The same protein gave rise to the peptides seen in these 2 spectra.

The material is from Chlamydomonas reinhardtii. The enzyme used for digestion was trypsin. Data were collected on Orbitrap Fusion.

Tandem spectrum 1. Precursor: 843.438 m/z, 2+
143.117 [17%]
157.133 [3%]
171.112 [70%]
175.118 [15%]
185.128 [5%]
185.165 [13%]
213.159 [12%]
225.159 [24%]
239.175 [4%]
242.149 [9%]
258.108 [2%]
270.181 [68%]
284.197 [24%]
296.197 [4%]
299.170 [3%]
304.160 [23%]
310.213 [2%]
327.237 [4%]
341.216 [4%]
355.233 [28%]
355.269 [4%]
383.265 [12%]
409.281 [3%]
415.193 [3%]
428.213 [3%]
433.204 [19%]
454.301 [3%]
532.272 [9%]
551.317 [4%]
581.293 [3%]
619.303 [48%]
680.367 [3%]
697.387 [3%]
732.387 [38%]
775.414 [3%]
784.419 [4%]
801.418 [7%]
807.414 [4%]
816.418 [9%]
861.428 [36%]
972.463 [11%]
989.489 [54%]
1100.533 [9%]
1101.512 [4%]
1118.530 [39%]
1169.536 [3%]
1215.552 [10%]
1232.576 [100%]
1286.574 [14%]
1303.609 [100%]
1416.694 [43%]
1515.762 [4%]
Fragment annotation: 175.118 -> y1 +R, 304.160 -> y2 +E, 433.204 -> y3 +E, 532.272 -> y4 +V, 619.303 -> y5 +S, 732.387 -> y6 +L, 861.428 -> y7 +E, 989.489 -> y8 +Q, 1118.530 -> y9 +E, 1232.576 -> y10 +N, 1303.609 -> y11 +A, 1416.694 -> y12 +L, 1515.762 -> y13 +V, 171.112 -> b2 +VA, 270.181 -> b3 +V, 383.265 -> b4 +L, 454.301 -> b5 +A, 697.387 -> b7 +NE, 415.193 -> y3-H2O, 972.463 -> y8-NH3, 1101.512 -> y9-NH3, 1215.552 -> y10-NH3, 1286.574 -> y11-NH3, 551.317 -> b6-NH3, 143.117 -> a2, 355.269 -> a4, 157.133 -> internal-LA-CO, 185.128 -> internal-LA, 185.165 -> internal-VL-CO, 213.159 -> internal-VL, 258.108 -> internal-EQ, 284.197 -> internal-AVL, 299.170 -> internal-LAN, 355.233 -> internal-AVLA, 428.213 -> internal-LANE
Suggested sequence: VAVLANEQELSVEER
ID confidence: high

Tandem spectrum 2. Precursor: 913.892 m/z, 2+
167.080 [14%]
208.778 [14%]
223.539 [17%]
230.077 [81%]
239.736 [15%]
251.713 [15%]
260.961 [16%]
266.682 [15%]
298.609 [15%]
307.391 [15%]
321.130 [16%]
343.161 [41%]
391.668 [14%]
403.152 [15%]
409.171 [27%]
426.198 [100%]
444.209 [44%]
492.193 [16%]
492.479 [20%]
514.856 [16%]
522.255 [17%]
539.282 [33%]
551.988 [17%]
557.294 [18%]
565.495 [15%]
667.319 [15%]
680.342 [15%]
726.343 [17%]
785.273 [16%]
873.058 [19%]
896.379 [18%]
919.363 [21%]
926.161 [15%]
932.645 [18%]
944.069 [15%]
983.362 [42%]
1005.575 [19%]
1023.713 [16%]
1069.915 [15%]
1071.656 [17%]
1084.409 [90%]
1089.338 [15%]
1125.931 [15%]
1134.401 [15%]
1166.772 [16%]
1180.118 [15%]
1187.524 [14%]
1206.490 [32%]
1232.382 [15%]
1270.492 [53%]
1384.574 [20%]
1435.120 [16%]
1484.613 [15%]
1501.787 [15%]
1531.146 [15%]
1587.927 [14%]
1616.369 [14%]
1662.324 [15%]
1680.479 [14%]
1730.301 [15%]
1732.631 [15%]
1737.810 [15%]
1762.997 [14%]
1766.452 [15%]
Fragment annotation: 492.193 -> y4, 983.362 -> y8, 1084.409 -> y9 +T, 1270.492 -> y10 +W, 1484.613 -> y12 +TL, 230.077 -> b2 +DN, 343.161 -> b3 +L, 444.209 -> b4 +T, 557.294 -> b5 +L, 919.363 -> y8-CH4SO, 1206.490 -> y10-CH4SO, 426.198 -> b4-H2O, 539.282 -> b5-H2O, 726.343 -> b6-NH3
Suggested sequence: DNLTLWTSEM[+15.9949]QDDDK
ID confidence: high

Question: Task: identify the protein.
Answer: 14-3-3-like protein (erb14, Q7X7A7).

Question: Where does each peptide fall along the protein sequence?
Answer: VAVLANEQELSVEER (33-47), DNLTLWTSEMQDDDK (230-244).

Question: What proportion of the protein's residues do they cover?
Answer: 12% coverage, from 30 of 247 residues.